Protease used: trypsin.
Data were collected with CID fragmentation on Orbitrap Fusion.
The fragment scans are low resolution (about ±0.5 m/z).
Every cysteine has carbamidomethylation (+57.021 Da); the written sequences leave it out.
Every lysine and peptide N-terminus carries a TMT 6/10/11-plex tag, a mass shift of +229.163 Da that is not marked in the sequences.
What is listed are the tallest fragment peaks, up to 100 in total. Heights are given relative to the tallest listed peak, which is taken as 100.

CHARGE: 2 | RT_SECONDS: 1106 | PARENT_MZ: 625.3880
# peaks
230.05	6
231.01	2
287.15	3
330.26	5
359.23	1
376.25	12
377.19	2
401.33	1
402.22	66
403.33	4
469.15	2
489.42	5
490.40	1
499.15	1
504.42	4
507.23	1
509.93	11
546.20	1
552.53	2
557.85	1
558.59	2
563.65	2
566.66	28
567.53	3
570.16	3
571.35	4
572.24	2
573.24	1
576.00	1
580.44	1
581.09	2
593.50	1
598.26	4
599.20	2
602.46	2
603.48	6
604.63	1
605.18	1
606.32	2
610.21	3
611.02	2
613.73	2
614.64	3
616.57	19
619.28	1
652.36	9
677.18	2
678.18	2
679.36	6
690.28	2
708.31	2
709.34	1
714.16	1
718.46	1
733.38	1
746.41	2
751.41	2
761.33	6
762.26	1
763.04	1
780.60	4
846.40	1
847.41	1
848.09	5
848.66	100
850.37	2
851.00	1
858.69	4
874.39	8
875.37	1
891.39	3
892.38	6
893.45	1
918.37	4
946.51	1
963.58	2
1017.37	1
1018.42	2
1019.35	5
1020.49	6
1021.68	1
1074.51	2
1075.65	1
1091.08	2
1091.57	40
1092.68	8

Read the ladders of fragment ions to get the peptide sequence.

Precursor at m/z 625.3880 and 2+, hence neutral mass 1248.761 Da.

The y ladder begins at 19.018 (water plus a proton) and is read from the C-terminus:
y1 376.25: +357.23 = K(+229.16)
y2 489.42: +113.17 = L/I
y3 652.36: +162.94 = Y
y5 848.66: +196.30 = tentatively P + V, order unknown
Last y ion to whole peptide (MH+): 401.11 = tentatively A + T, or D + G, after taking off the terminal +229.16, order unknown

b series, N-terminal end first, starting from the mass of a proton (1.007):
b1 287.15: +286.14 = G with the terminal +229.16
b2 402.22: +115.07 = D
b4 598.26: +196.04 = tentatively P + V, order unknown
b5 761.33: +163.07 = Y
b6 874.39: +113.06 = L/I
MH+ minus water minus the last b ion: 357.37 = K(+229.16)

So far the sequence reads GD[gap 196.04]YLK, with masses in place of the unread parts. Leu and Ile weigh the same, so both are written L.

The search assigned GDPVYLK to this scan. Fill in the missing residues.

- PV: calculated 196.121, observed 196.04
Total: 1248.748 Da calculated, 1248.761 Da from the precursor.

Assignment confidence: 99%
Fragment assignments: 287.15 (b1); 376.25 (y1); 377.19 (y1 isotope); 402.22 (b2); 403.33 (b2 isotope); 489.42 (y2); 490.40 (y2 isotope); 598.26 (b4); 599.20 (b4 isotope); 616.57 (precursor-H2O++); 652.36 (y3); 761.33 (b5); 762.26 (b5 isotope); 848.66 (y5); 874.39 (b6); 875.37 (b6 isotope)